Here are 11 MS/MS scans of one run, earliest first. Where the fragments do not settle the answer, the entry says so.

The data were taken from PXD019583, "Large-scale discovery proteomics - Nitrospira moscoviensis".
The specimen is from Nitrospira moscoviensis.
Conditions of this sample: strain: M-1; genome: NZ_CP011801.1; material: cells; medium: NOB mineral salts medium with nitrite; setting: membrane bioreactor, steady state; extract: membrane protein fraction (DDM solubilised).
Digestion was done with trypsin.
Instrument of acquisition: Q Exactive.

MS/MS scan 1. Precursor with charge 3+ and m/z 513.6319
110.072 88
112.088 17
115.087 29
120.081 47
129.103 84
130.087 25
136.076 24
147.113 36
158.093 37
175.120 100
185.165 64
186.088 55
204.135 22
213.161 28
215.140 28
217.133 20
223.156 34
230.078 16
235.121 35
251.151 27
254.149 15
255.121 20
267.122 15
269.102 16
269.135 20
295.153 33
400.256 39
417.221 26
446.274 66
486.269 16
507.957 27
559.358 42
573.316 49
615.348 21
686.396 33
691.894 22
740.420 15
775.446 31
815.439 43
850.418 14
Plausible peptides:
  RLSERD[Dehydrated]QLIGTLR | 35%
Neutral mass: 1537.874 Da
Annotation: R-NH3 immonium at 112.088, y1-NH3 at 158.093, y1 at 175.120, y4 at 446.274, b4 at 486.269, prec-NH3+++ at 507.957, y5 at 559.358, y12++ at 691.894, b7-NH3 at 850.418

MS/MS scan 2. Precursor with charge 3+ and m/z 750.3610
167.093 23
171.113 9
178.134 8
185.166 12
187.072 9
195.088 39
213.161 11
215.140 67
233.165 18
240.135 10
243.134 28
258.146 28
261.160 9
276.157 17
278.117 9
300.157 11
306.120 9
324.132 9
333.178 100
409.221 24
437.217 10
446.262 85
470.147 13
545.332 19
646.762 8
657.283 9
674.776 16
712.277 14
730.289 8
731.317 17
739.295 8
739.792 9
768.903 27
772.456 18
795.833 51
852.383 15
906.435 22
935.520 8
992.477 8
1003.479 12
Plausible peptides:
  IEGHC[Carbamidomethyl]DERGTSAYNLVLGEK picked at isotope +1 | 99%
Matched intensity: 86%; Species: Nitrospira moscoviensis; Neutral mass: 2248.061 Da (M+1 peak)
Annotation: y3++ at 167.093, internal-LG at 171.113, internal-LV-CO at 185.166, internal-EG at 187.072, internal-GH at 195.088, internal-LV at 213.161, a2 at 215.140, b2 at 243.134, y2-H2O at 258.146, y2 at 276.157, internal-YN at 278.117, b3 at 300.157, internal-EGH-H2O at 306.120, internal-EGH at 324.132, y3 at 333.178, a4 at 409.221, b4 at 437.217, y4 at 446.262, internal-GHC[Carbamidomethyl]D at 470.147, y5 at 545.332, b12++ at 657.283, b6 at 712.277, y14++ at 768.903, y7 at 772.456, b14++ at 795.833, b15++ at 852.383, y16++ at 906.435, y8 at 935.520, y18++ at 1003.479

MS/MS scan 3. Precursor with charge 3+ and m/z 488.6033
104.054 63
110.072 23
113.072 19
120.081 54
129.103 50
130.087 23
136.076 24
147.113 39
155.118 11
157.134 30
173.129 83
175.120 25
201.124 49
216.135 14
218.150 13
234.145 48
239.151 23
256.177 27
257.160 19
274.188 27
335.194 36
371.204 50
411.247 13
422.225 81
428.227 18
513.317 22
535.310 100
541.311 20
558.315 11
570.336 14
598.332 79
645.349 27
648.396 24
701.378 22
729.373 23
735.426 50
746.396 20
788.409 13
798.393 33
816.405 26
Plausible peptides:
  VRN[Deamidated]GIGMSILSTSK | 98%
Mass error: +4.6 ppm; Matched intensity: 76%; Species: Nitrospira moscoviensis; Neutral mass: 1462.788 Da
Annotation: M immonium at 104.054, y1-H2O at 129.103, y1-NH3 at 130.087, y1 at 147.113, internal-SI-CO at 173.129, internal-SI at 201.124, y2-H2O at 216.135, y2 at 234.145, b2-NH3 at 239.151, b2 at 256.177, y3 at 335.194, b3 at 371.204, y4 at 422.225, b4 at 428.227, a5 at 513.317, y5 at 535.310, b5 at 541.311, a6 at 570.336, b6 at 598.332, y6 at 648.396, a7 at 701.378, b7 at 729.373, y7 at 735.426, a8 at 788.409, b8-H2O at 798.393, b8 at 816.405

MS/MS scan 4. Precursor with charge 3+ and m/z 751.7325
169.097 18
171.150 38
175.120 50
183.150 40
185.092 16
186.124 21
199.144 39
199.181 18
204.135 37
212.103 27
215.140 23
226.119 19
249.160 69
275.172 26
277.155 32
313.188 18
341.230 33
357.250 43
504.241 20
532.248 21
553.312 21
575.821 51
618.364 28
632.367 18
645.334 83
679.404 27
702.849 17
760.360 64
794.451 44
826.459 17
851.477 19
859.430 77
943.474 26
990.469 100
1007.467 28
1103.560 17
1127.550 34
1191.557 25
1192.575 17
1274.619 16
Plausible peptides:
  ALRPQIDK[Carbamidomethyl]GNIMVDLNNER | 60%
  ALRPQID[Carbamidomethyl]KGNIMVDLNNER | 10%
Positional isomers that this scan does not fully resolve.
Neutral mass: 2252.176 Da
Annotation under the best match: y1 at 175.120, internal-PQ at 226.119, b3 at 341.230, y4 at 532.248, b10++ at 575.821, b11++ at 632.367, y5 at 645.334, y6 at 760.360, b7 at 794.451, y7 at 859.430, y8 at 990.469, y9 at 1103.560, y11 at 1274.619

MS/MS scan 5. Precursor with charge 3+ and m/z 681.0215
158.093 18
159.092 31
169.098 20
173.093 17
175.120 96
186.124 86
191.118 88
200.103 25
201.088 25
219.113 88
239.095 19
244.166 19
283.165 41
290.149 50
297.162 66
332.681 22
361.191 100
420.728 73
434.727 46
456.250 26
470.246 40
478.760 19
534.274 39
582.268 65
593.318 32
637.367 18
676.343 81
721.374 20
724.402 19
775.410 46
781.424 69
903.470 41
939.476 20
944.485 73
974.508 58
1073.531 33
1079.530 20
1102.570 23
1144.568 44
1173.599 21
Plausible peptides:
  [Formyl]-RLASHAGFAQAQVSLWDR | 85%
Mass error: +6.7 ppm; Matched intensity: 61%; Species: Nitrospira moscoviensis; Neutral mass: 2040.043 Da
Annotation: y1-NH3 at 158.093, W immonium at 159.092, y1 at 175.120, internal-FA-CO at 191.118, internal-AQ at 200.103, internal-FA at 219.113, y2 at 290.149, b5++ at 297.162, b6++ at 332.681, b7++ at 361.191, b8++ at 434.727, b9++ at 470.246, b10++ at 534.274, b5 at 593.318, y5 at 676.343, b7 at 721.374, y6 at 775.410, y7 at 903.470, b9 at 939.476, y8 at 974.508, y9 at 1102.570, y10 at 1173.599

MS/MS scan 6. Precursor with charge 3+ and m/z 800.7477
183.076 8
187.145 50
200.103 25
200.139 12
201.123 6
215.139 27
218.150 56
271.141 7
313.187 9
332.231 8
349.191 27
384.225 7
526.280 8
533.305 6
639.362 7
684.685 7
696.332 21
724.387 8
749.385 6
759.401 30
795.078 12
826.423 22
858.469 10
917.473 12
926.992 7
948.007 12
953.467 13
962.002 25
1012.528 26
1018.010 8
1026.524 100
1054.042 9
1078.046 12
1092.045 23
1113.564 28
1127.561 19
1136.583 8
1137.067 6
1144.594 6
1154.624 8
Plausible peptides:
  AFHAVIVTN[Deamidated]EVGM[Oxidation]GVVPETSLGR | 70%
Neutral mass: 2399.221 Da
Annotation: b5 at 526.280, y5 at 533.305, b6 at 639.362, y7 at 759.401, prec-NH3+++ at 795.078, y8 at 858.469, b22++ at 1113.564, y12-CH4SO at 1154.624

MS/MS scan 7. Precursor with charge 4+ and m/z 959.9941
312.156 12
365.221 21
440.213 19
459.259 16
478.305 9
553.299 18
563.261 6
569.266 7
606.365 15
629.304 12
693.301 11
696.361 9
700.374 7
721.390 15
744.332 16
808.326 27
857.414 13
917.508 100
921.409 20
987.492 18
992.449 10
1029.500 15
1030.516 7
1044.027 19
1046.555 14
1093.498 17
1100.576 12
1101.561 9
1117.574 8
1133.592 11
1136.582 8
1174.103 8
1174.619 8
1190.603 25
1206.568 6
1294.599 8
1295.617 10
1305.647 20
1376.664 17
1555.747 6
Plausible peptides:
  FIPEADRPKQQEDKPAGPASALLADGSEPVDQIFAK picked at isotope +1 | 60%
  FIPEADRPKQ[Deamidated]QEDKPAGPASALLADGSEPVDQIFAK | 10%
  FIPEADRPKQQ[Deamidated]EDKPAGPASALLADGSEPVDQIFAK | 10%
  FIPEADR[Deamidated]PKQQEDKPAGPASALLADGSEPVDQIFAK | 5%
Species: Nitrospira moscoviensis; Neutral mass: 3835.947 Da (M+1 peak)
Annotation under the best match: internal-PVD at 312.156, y3 at 365.221, internal-PVDQ at 440.213, y8++ at 459.259, y4 at 478.305, internal-PVDQI at 553.299, internal-PEADR at 569.266, y5 at 606.365, internal-PVDQIF at 700.374, y6 at 721.390, y8 at 917.508, y9 at 1046.555, b21++ at 1117.574, y10 at 1133.592, b22++ at 1174.103, y11 at 1190.603, y12 at 1305.647, y13 at 1376.664

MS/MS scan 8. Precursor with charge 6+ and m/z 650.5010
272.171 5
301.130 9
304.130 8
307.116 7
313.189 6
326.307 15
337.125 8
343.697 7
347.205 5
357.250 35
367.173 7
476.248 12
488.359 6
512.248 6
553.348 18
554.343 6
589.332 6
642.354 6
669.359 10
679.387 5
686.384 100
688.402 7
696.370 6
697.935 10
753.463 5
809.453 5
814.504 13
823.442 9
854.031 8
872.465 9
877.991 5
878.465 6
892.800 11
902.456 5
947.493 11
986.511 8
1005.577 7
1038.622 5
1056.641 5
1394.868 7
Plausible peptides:
  AYSVPGRPENTRLPRWPFDQATAGLEYHPIETAR picked at isotope +2 | 35%
  AYSVPGRPEN[Deamidated]TRLPRWPFDQATAGLEYHPIETAR picked at isotope +1 | 20%
  AYSVPGRPENTRLPRWPFDQ[Deamidated]ATAGLEYHPIETAR picked at isotope +1 | 5%
Either deamidation, or the instrument picked a heavier isotope.
Neutral mass: 3896.962 Da (M+2 peak)
Annotation under the best match: b3-H2O at 304.130, y6++ at 343.697, y3 at 347.205, y4 at 476.248, y5 at 589.332, y6-NH3 at 669.359, y6 at 686.384, y7 at 823.442, y8 at 986.511

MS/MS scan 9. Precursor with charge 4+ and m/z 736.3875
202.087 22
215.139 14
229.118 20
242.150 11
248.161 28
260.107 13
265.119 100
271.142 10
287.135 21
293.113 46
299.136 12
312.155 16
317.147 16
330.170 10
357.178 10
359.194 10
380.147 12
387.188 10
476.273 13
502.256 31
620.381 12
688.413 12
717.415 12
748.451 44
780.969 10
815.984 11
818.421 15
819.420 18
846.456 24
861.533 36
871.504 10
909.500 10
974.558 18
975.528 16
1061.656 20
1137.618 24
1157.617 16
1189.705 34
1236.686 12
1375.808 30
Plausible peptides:
  YESLADDLKEVLDTLVYKELQVETK picked at isotope +1 | 90%
Matched intensity: 43%; Species: Nitrospira moscoviensis; Neutral mass: 2941.521 Da (M+1 peak)
Annotation: y2 at 248.161, a2 at 265.119, b2 at 293.113, internal-ESL-H2O at 312.155, internal-ESL at 330.170, internal-QVE at 357.178, y3-H2O at 359.194, b3 at 380.147, internal-SLAD at 387.188, y4 at 476.273, y6 at 717.415, y7 at 846.456, y8 at 974.558, y9 at 1137.618, y10 at 1236.686

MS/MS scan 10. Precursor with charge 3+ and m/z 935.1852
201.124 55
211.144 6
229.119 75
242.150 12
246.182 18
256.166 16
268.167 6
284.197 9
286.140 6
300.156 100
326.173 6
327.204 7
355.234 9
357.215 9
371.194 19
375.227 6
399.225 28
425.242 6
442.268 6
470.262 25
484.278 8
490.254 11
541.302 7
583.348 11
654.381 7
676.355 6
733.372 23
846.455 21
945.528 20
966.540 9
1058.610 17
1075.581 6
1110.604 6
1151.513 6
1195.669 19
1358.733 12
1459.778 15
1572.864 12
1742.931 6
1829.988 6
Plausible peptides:
  DLAVALAAFTSGLLTYHLVLGSVDEVK picked at isotope +1 | 99%
Matched intensity: 86%; Species: Nitrospira moscoviensis; Neutral mass: 2802.534 Da (M+1 peak)
Annotation: a2 at 201.124, b2 at 229.119, internal-AVA at 242.150, y2 at 246.182, internal-ALA at 256.166, internal-LAV at 284.197, b3 at 300.156, internal-ALAA at 327.204, internal-LAVA at 355.234, y3-H2O at 357.215, y3 at 375.227, b4 at 399.225, a5 at 442.268, b5 at 470.262, y4 at 490.254, b6 at 583.348, b7 at 654.381, y6 at 676.355, y7 at 733.372, y8 at 846.455, y9 at 945.528, y10 at 1058.610, y21++ at 1110.604, y11 at 1195.669, y12 at 1358.733, y13 at 1459.778, y14 at 1572.864, y17 at 1829.988

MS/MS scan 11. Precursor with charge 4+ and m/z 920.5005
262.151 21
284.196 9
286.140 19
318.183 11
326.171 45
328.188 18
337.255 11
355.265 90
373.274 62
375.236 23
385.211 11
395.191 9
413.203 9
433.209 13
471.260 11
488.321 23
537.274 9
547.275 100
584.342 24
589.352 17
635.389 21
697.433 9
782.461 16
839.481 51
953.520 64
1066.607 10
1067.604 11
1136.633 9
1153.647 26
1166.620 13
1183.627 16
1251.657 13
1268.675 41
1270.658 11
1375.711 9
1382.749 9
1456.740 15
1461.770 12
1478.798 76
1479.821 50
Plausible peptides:
  KDNLILNVDGTMAAVLVDLGFPIDSLNGFFILSR picked at isotope +1 | 90%
Matched intensity: 63%; Species: Nitrospira moscoviensis; Neutral mass: 3677.973 Da (M+1 peak)
Annotation: y2 at 262.151, internal-AVL at 284.196, internal-DLG at 286.140, internal-LGF at 318.183, internal-PID at 326.171, internal-LVD at 328.188, y3 at 375.236, internal-VDLG at 385.211, internal-PIDS at 413.203, internal-DLGF at 433.209, b4 at 471.260, y4 at 488.321, b5 at 584.342, y5 at 635.389, b6 at 697.433, y6 at 782.461, y7 at 839.481, y8 at 953.520, y9 at 1066.607, y9 M+1 at 1067.604, y10 at 1153.647, b11-NH3 at 1166.620, b11 at 1183.627, y11-NH3 at 1251.657, y11 at 1268.675, y26-H2O++ at 1375.711, b14 at 1456.740, y13-NH3 at 1461.770, y13 at 1478.798